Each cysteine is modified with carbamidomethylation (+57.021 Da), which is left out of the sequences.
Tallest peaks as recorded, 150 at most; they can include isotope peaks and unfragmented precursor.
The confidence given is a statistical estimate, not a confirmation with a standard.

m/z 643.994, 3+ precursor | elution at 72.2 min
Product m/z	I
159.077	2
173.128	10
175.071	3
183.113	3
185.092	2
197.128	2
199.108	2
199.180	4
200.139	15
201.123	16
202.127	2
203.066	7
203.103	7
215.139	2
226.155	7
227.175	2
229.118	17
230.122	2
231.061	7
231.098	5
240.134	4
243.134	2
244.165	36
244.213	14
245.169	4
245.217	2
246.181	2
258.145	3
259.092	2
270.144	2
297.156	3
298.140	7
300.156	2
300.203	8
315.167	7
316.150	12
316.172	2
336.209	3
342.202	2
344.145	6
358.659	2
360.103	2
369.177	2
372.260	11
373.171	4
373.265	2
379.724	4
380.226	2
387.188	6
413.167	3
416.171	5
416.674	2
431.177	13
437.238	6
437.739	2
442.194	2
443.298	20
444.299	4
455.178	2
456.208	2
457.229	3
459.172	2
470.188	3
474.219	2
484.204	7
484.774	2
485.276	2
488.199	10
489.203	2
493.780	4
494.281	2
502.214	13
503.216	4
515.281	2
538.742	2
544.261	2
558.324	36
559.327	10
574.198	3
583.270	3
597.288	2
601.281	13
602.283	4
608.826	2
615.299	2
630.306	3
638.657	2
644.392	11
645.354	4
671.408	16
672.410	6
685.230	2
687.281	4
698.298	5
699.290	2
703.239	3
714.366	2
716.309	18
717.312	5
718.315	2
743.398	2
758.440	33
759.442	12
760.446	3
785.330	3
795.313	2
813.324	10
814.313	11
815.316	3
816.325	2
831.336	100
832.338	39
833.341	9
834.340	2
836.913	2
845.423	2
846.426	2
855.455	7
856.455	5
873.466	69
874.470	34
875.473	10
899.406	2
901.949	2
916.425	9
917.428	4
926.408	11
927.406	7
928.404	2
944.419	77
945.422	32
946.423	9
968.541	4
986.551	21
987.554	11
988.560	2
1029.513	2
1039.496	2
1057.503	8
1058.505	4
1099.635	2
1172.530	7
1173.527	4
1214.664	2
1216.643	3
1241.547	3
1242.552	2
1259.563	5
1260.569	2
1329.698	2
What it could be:
* KEDDLDDLLDSLDAKPK | very high, 99%
Theoretical neutral mass: 1928.9579 Da
Cleavages seen: 14 of 16
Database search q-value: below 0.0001
Source protein: LIM zinc finger domain containing protein (EHI_022960, C4LUK9)
Ions assigned:
* 244.165 = y2
* 372.260 = y3
* 443.298 = y4
* 558.324 = y5
* 671.408 = y6
* 336.209 = y6(2+)
* 758.440 = y7
* 379.724 = y7(2+)
* 873.466 = y8
* 437.238 = y8(2+)
* 986.551 = y9
* 493.780 = y9(2+)
* 1099.635 = y10
* 1214.664 = y11
* 1329.698 = y12
* 836.913 = y15(2+)
* 258.145 = b2
* 373.171 = b3
* 488.199 = b4
* 601.281 = b5
* 716.309 = b6
* 358.659 = b6(2+)
* 831.336 = b7
* 416.171 = b7(2+)
* 944.419 = b8
* 1057.503 = b9
* 1172.530 = b10
* 1259.563 = b11
* 226.155 = y2-H2O
* 855.455 = y8-H2O
* 968.541 = y9-H2O
* 484.774 = y9-H2O(2+)
* 240.134 = b2-H2O
* 470.188 = b4-H2O
* 583.270 = b5-H2O
* 698.298 = b6-H2O
* 813.324 = b7-H2O
* 814.313 = b7-NH3
* 926.408 = b8-H2O
* 1039.496 = b9-H2O
* 1241.547 = b11-H2O
* 916.425 = a8
* 1029.513 = a9
* 173.128 = internal SL-CO
* 175.071 = internal DS-CO
* 183.113 = internal SL-H2O
* 199.180 = internal LL-CO
* 200.139 = internal AK
* 201.123 = internal SL
* 203.066 = internal DS
* 227.175 = internal LL
* 229.118 = internal DL
* 231.061 = internal DD
* 298.140 = internal LDS-H2O
* 300.156 = internal LDA
* 315.167 = internal DAK
* 316.150 = internal LDS
* 342.202 = internal DLL
* 344.145 = internal DDL
* 360.103 = internal EDD
* 387.188 = internal SLDA
* 431.177 = internal DSLD
* 457.229 = internal LDDL
* 459.172 = internal DDLD
* 202.127 = internal SL isotope
* 230.122 = internal DL isotope
* 245.169 = y2 isotope
* 316.172 = internal DAK isotope
* 373.265 = y3 isotope
* 380.226 = y7(2+) isotope
* 416.674 = b7(2+) isotope
* 437.739 = y8(2+) isotope
* 444.299 = y4 isotope
* 485.276 = y9-H2O(2+) isotope
* 489.203 = b4 isotope
* 494.281 = y9(2+) isotope
* 559.327 = y5 isotope
* 602.283 = b5 isotope
* 672.410 = y6 isotope
* 717.312 = b6 isotope
* 718.315 = b6 2nd isotope
* 759.442 = y7 isotope
* 760.446 = y7 2nd isotope
* 815.316 = b7-NH3 isotope
* 816.325 = b7-NH3 2nd isotope
* 832.338 = b7 isotope
* 833.341 = b7 2nd isotope
* 834.340 = b7 3rd isotope
* 856.455 = y8-H2O isotope
* 874.470 = y8 isotope
* 875.473 = y8 2nd isotope
* 917.428 = a8 isotope
* 927.406 = b8-H2O isotope
* 928.404 = b8-H2O 2nd isotope
* 945.422 = b8 isotope
* 946.423 = b8 2nd isotope
* 987.554 = y9 isotope
* 988.560 = y9 2nd isotope
* 1058.505 = b9 isotope
* 1173.527 = b10 isotope
* 1242.552 = b11-H2O isotope
* 1260.569 = b11 isotope

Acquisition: The origin of the sample is Entamoeba histolytica HM-1:IMSS. Experimental condition: strain: HM-1:IMSS; material: trophozoites; genotype: empty vector (pEhEx-HA mock); treatment: DSP crosslinking; medium: BIS medium; extract: anti-HA co-immunoprecipitation eluate. The protease used was trypsin. Measurements were performed with Orbitrap Fusion Lumos as the instrument.